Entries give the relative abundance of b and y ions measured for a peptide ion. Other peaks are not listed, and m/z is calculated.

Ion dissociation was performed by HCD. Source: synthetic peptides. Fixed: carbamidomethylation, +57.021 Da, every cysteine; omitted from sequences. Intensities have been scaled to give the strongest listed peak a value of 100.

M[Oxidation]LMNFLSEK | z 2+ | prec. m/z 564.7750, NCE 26
147.113 5 y1
261.127 35 b2
276.155 4 y2
363.187 22 y3
392.167 18 b3
434.715 3 y7^2
476.271 9 y4
506.210 3 b4
623.340 11 y5
653.279 6 b5
737.383 43 y6
766.363 3 b6
868.423 100 y7
981.507 14 y8

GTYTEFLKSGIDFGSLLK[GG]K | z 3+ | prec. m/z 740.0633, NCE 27
147.113 19 y1
159.076 19 b2
322.140 6 b3
351.729 4 y5^2
380.240 6 y6^2
389.251 39 y2
423.187 24 b4
453.774 21 y7^2
502.335 41 y3
511.287 10 y8^2
552.230 6 b5
615.419 22 y4
639.856 7 y11^2
656.825 8 b12^2
699.298 6 b6
702.451 35 y5
703.904 44 y12^2
730.359 4 b13^2
759.472 100 y6
760.446 75 y13^2
812.383 10 b7
833.980 76 y14^2
898.501 70 y15^2
906.541 34 y7
949.025 99 y16^2
1021.568 55 y8
1030.557 31 y17^2
1084.531 15 b10
1191.673 6 y10
1197.615 9 b11
1278.705 22 y11
1312.642 19 b12

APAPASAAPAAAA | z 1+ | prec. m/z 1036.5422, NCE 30
161.092 5 y2
169.097 31 b2
240.134 46 b3
303.166 9 y4
337.187 46 b4
400.219 13 y5
408.224 26 b5
471.256 94 y6
495.256 55 b6
542.293 14 y7
566.293 100 b7
637.330 34 b8
734.383 15 b9
797.415 43 y10
805.420 29 b10
876.457 26 b11
947.495 13 b12

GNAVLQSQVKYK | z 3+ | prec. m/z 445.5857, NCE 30
147.113 16 y1
172.072 88 b2
243.109 35 b3
310.176 26 y2
342.177 3 b4
376.719 9 y6^2
438.271 23 y3
440.748 19 y7^2
497.290 91 y8^2
537.340 19 y4
546.824 24 y9^2
582.343 20 y10^2
665.398 10 y5
752.430 100 y6
880.489 32 y7
993.573 16 y8

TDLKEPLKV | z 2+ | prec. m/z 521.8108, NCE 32
118.086 24 y1
217.082 97 b2
246.181 100 y2
330.166 19 b3
342.682 6 b6^2
357.231 5 y6^2
359.265 7 y3
413.773 66 y7^2
456.318 66 y4
458.261 14 b4
463.271 16 b8^2
471.287 21 y8^2
585.361 37 y5
587.304 80 b5
684.356 24 b6
713.456 49 y6
797.440 87 b7
826.540 47 y7
941.567 13 y8

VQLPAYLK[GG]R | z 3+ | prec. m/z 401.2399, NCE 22
175.119 7 y1
209.132 1 y2^2
228.134 49 b2
265.674 10 y3^2
341.218 22 b3
347.206 12 y4^2
382.724 1 y5^2
417.257 55 y2
431.251 100 y6^2
438.271 7 b4
487.793 69 y7^2
509.308 30 b5
514.300 2 b8^2
530.341 50 y3
551.822 3 y8^2
672.372 24 b6
693.404 23 y4
764.441 13 y5
861.494 17 y6

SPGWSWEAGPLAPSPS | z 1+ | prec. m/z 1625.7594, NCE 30
185.092 15 b2
203.103 76 y2
290.135 45 y3
387.187 100 y4
428.193 38 b4
458.225 30 y5
668.361 39 y7
701.304 20 b6
725.383 59 y8
830.347 48 b7
901.384 37 b8
958.405 23 b9
1168.542 37 b11
1239.579 61 b12

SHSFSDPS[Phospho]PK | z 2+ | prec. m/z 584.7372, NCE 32
147.113 14 y1
225.098 100 b2
244.166 27 y2
312.130 16 b3
459.199 4 b4
508.217 32 y4
541.221 5 y9^2
661.258 51 b6
857.344 4 y7
944.376 25 y8

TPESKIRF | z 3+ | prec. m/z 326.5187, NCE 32
166.086 5 y1
199.108 70 b2
282.187 3 y4^2
322.187 31 y2
325.703 7 y5^2
390.224 3 y6^2
435.271 51 y3
438.751 16 y7^2
563.366 21 y4
650.398 100 y5
779.441 92 y6

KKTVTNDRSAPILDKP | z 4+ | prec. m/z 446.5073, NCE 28
116.071 10 y1
129.102 33 b2^2
236.642 4 y4^2
244.166 7 y2
257.197 2 b2
341.710 7 y6^2
359.193 10 y3
367.872 11 b10^3
400.223 4 b11^3
472.277 30 y4
551.304 100 b10^2
552.309 14 y15^3
585.361 5 y5
599.831 10 b11^2
613.330 2 y11^2
656.373 19 b12^2
712.915 2 b13^2
770.428 3 b14^2

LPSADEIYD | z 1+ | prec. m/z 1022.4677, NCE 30
211.144 13 b2
297.108 5 y2
298.176 8 b3
369.213 7 b4
484.240 29 b5
613.283 100 b6
726.367 28 b7
909.384 10 y8

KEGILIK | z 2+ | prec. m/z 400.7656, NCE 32
147.113 100 y1
258.145 19 b2
260.197 49 y2
373.281 19 y3
428.250 24 b4
541.334 48 b5
543.386 58 y5
654.419 16 b6
672.429 52 y6

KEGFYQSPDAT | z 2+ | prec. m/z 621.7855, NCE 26
120.066 74 y1
191.103 43 y2
258.145 9 b2
306.130 3 y3
315.166 5 b3
377.182 6 b6^2
403.182 100 y4
420.698 9 b7^2
462.235 34 b4
469.224 4 b8^2
490.214 60 y5
526.738 38 b9^2
562.256 34 b10^2
618.273 8 y6
625.298 30 b5
753.357 57 b6
781.336 7 y7
840.389 94 b7
937.441 2 b8
1052.468 63 b9
1123.505 41 b10

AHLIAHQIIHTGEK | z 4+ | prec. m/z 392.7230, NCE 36
147.113 24 y1
209.103 100 b2
276.155 5 y2
286.145 6 y5^2
322.187 49 b3
333.177 22 y3
342.687 2 y6^2
386.217 22 b7^2
434.225 31 y4
435.271 25 b4
442.759 2 b8^2
463.259 4 y8^2
506.309 12 b5
531.788 3 y9^2
567.307 1 y10^2
571.283 16 y5
643.367 8 b6
684.367 8 y6
771.426 3 b7
797.452 6 y7
925.510 4 y8